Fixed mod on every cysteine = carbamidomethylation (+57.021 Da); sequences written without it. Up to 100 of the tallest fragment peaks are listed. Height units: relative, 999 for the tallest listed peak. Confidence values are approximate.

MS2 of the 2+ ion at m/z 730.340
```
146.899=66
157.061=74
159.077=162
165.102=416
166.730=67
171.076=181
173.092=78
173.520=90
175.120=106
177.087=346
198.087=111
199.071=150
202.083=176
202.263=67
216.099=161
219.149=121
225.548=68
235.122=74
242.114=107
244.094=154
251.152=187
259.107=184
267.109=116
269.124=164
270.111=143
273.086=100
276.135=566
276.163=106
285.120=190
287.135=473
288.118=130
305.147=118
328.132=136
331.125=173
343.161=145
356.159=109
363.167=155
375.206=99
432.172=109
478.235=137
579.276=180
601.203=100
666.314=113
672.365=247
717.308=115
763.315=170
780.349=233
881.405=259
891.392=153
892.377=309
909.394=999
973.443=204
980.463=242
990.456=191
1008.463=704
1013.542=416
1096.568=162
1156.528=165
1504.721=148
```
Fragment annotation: 909.394 is b8, 1008.463 is b9, 276.135 is int. FQ, 287.135 is y3-H2O, 177.087 is y2, 892.377 is b8-NH3, 881.405 is y8, 980.463 is a9, 780.349 is b7, 990.456 is b9-H2O, 579.276 is b5, 202.083 is int. SN, 331.125 is int. SNE, 763.315 is b7-NH3, 159.077 is y2-H2O, 216.099 is int. QS, 363.167 is int. FQS, 244.094 is int. NE, 891.392 is b8-H2O, 343.161 is int. NEV, 478.235 is b4, 288.118 is y3-NH3, 305.147 is y3, 666.314 is b6, 198.087 is int. QS-H2O, 432.172 is int. ETSN, 375.206 is int. VFQ
Call: KYGETSNEVFQSA - very high
PTMs: none
Elemental formula: C63H94N16O24
Backbone bonds with an ion: 8 of 12
Protein: ATP synthase subunit gamma (MMYC01_200549, A0A175WGP4)
Protein positions: 71-83
Termini: one end was not made by the enzyme

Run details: In terms of species, the sample is from Madurella mycetomatis. Conditions of this sample: strain: MM55; material: mycelia; treatment: iron limitation; time: 7 days; medium: iron-deplete yeast nitrogen base with glucose and glutamine, pH 6.5; extract: SDS lysate, FASP tryptic digest. Proteolytic enzyme: trypsin. Fragmentation: HCD; instrument: Q Exactive.